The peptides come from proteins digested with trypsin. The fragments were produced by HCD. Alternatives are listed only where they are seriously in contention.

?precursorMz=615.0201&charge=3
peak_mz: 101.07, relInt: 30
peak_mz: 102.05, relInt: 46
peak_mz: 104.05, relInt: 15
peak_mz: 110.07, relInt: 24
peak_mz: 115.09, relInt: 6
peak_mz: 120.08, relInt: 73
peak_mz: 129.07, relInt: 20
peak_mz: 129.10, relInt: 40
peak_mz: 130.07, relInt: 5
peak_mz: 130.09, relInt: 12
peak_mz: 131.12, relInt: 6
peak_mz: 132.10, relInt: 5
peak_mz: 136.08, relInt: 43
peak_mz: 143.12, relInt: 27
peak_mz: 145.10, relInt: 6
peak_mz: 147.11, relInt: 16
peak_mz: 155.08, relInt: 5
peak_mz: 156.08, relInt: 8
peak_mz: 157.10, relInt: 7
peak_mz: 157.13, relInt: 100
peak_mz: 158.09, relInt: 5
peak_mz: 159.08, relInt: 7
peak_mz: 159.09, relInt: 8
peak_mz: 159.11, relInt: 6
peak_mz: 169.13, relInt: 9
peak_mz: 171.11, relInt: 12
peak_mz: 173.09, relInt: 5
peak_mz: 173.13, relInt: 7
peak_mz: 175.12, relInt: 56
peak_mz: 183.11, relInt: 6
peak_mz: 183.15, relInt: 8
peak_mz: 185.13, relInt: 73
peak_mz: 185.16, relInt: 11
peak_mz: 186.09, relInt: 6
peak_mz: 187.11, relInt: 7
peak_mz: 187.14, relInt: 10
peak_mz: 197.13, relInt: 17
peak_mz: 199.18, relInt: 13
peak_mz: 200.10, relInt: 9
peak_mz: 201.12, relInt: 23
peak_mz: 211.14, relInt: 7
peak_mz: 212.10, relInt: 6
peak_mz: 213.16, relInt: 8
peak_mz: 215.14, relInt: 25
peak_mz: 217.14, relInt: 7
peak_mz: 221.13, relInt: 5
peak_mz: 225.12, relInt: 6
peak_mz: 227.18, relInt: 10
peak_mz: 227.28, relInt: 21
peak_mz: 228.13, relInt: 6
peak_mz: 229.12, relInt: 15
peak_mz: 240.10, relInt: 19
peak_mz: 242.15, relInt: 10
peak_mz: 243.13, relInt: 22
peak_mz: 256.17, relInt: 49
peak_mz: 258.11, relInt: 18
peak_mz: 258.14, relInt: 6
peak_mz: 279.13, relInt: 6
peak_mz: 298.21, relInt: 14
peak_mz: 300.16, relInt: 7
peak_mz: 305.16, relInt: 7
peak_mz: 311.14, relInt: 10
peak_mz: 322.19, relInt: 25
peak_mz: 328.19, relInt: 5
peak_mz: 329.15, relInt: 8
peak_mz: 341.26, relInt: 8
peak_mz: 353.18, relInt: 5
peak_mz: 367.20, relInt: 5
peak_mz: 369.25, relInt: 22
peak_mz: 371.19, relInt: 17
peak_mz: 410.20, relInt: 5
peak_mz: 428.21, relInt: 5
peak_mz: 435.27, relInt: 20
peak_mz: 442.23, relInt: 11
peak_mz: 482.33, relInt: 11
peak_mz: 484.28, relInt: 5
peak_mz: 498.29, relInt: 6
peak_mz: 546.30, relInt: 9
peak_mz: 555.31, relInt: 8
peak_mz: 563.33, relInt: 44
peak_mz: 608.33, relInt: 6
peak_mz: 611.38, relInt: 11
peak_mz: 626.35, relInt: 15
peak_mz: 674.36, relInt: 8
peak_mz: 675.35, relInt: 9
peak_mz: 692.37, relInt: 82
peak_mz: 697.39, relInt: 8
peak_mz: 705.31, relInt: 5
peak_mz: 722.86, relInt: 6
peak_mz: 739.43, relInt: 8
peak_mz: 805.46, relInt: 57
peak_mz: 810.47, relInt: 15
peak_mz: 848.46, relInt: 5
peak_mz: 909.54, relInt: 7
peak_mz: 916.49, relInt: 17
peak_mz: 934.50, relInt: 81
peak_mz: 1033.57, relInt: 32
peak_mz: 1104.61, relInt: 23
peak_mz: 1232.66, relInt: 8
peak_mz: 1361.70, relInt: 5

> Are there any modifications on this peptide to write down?
No modification to report.

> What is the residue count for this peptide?
16 residues.

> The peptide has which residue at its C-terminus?
The residue is arginine (R).

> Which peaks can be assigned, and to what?
175.12 is y1 +R, 322.19 is y2 +F, 435.27 is y3 +L, 563.33 is y4 +Q, 692.37 is y5 +E, 805.46 is y6 +I, 934.50 is y7 +E, 1033.57 is y8 +V, 1104.61 is y9 +A, 1232.66 is y10 +Q, 1361.70 is y11 +E, 185.13 is b2 +AL, 256.17 is b3 +A, 369.25 is b4 +L, 482.33 is b5 +L, 611.38 is b6 +E, 739.43 is b7 +Q, 810.47 is b8 +A, 909.54 is b9 +V, 158.09 is y1-NH3, 305.16 is y2-NH3, 546.30 is y4-NH3, 674.36 is y5-H2O, 675.35 is y5-NH3, 916.49 is y7-H2O, 157.13 is a2, 341.26 is a4, 143.12 is internal-AV-CO, 171.11 is internal-AV, 199.18 is internal-LL-CO, 200.10 is internal-QA, 201.12 is internal-VE-CO, 215.14 is internal-LE-CO, 225.12 is internal-LE-H2O, 227.18 is internal-LL, 229.12 is internal-VE, 240.10 is internal-EQ-H2O, 242.15 is internal-QL, 243.13 is internal-LE, 258.11 is internal-EQ, 298.21 is internal-LAL, 300.16 is internal-AVE, 311.14 is internal-EQA-H2O, 329.15 is internal-EQA, 353.18 is internal-LEQ-H2O, 371.19 is internal-LEQ, 428.21 is internal-EQAV, 442.23 is internal-LEQA, 484.28 is internal-LLEQ, 101.07 is imm(Q), 102.05 is imm(E), 120.08 is imm(F)

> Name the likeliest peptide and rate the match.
{"ALALLEQAVEIEQLFR": 0.90}

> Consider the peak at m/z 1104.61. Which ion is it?
m/z 1104.61 is due to y9, that is, the last 9 residues (AVEIEQLFR), charge 1+.

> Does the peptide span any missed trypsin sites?
No site was missed.